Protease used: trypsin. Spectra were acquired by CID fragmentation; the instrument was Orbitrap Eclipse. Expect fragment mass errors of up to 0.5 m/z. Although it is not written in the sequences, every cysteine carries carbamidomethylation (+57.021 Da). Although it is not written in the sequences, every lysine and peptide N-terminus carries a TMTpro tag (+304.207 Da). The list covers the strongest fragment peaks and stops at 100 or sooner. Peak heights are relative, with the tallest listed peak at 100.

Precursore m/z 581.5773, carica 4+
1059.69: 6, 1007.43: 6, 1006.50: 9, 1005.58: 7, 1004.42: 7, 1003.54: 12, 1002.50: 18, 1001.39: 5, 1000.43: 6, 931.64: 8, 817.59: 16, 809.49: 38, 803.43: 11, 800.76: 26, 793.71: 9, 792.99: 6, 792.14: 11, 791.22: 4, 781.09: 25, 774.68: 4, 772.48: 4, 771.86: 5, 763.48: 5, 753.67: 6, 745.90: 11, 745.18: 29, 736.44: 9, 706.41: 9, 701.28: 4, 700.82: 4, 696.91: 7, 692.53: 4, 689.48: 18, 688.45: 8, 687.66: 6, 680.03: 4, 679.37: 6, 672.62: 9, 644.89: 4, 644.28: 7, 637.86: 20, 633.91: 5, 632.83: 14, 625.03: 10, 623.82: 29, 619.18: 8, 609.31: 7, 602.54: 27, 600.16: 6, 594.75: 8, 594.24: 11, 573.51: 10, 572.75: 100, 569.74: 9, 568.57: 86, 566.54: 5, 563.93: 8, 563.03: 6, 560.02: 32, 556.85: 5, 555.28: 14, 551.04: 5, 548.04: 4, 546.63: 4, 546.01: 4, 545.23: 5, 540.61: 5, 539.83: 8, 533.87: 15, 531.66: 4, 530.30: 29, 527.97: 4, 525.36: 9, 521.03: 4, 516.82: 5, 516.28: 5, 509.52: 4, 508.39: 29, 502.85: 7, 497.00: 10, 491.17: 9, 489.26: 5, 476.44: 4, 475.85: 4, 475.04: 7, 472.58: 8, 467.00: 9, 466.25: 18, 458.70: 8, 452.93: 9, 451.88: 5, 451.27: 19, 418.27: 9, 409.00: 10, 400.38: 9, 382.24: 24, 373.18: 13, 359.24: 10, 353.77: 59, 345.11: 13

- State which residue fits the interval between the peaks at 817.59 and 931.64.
  The spacing of 114.05 matches asparagine (N), whose residue mass is 114.04.

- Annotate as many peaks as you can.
  451.27  y(1) +K
508.39  y(2) +G
706.41  y(4) +PT
353.77  y(4)++
763.48  y(5) +G
382.24  y(5)++
525.36  y(9)++
568.57  y(10)++ +S
632.83  y(11)++ +Q
696.91  y(12)++ +Q
418.27  b(1) +L
602.54  b(3) +AL
689.48  b(4) +S
817.59  b(5) +Q
931.64  b(6) +N
1059.69  b(7) +Q
637.86  b(9)++ +QS
781.09  b(13)++
809.49  b(14)++ +G
560.02  y(10)-H2O++
736.44  b(12)-H2O++
509.52  y(2) isotope

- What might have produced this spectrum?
  LALSQNQQSSGAAGPTGK
Estimated confidence: very strong, 99%

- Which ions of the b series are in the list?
  b1, b3, b4, b5, b6, b7, b9, b13 and b14.

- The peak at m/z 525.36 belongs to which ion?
  The peak at m/z 525.36 is y(9)++: the last 9 residues (SGAAGPTGK), charge 2+.

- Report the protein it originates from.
  Luc7-like protein 3 (Luc7l3, Q5SUF2), residues 107 to 124.

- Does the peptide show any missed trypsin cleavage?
  The peptide contains none.